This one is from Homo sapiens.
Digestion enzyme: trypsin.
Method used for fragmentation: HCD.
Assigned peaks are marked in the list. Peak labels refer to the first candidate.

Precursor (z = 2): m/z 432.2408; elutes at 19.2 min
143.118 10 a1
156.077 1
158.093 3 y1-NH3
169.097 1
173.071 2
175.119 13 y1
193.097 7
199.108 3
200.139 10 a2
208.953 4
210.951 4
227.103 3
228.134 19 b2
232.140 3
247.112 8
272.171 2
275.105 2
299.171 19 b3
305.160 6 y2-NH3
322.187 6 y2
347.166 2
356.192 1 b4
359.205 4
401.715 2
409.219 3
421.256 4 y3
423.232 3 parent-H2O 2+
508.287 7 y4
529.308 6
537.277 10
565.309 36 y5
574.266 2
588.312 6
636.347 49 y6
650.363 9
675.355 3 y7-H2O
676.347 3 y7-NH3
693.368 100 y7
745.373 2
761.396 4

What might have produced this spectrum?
{"(+42.01)-KGAGSVFR": 0.98}

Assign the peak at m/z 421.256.
The signal at m/z 421.256 corresponds to y3, namely the last 3 residues (VFR), charge 1+.

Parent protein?
Large ribosomal subunit protein uL2 (RPL8, P62917), residues 10 to 17.